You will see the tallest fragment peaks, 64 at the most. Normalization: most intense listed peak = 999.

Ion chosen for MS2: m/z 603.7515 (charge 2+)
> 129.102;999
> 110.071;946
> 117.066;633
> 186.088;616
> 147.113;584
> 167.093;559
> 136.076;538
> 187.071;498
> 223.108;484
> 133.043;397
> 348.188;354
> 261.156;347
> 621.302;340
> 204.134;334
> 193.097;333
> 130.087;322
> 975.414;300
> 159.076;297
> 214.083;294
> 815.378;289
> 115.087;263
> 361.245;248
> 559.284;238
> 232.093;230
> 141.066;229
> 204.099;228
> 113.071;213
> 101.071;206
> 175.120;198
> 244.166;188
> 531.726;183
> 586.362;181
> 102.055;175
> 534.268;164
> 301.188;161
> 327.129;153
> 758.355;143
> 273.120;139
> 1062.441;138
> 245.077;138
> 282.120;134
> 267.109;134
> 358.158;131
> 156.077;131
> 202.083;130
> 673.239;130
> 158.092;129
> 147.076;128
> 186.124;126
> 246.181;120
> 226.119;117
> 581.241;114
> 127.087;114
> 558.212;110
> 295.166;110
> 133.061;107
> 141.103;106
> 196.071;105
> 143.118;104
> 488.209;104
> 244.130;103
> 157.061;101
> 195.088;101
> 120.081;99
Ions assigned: 110.071 imm(H), 117.066 a1, 129.102 y1-H2O, 130.087 y1-NH3, 133.043 imm(C(cam)), 147.113 y1, 186.124 y2-H2O, 202.083 internal SGG, 204.099 a2, 204.134 y2, 214.083 b2-H2O, 232.093 b2, 244.130 y3-NH3, 261.156 y3, 282.120 internal GHS, 348.188 y4, 488.209 y9^2, 531.726 y10^2, 534.268 y5, 621.302 y6, 673.239 b6, 758.355 y7, 815.378 y8, 975.414 y9, 1062.441 y10
ID: (+57.02)-SSC(+57.02)GHSWSGGK - 0.90
Modified residues: carbamidomethylation on the N-terminus and carbamidomethylation on C3 | Molecular formula: C48H71N17O18S | Bonds covered: 10 of 10 | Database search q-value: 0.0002 | From protein: Filaggrin-2 (FLG2, Q5D862) | Location: 184-194 | Species: Homo sapiens | Measured neutral mass: 1205.488 Da

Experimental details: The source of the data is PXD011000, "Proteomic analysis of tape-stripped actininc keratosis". The sample originates from Homo sapiens. Conditions of this sample: material: skin stratum corneum (tape strip); clinical group: actinic keratosis lesion. Peptides were generated by digestion with trypsin. The fragmentation method was HCD, and the measurements were made on Q Exactive.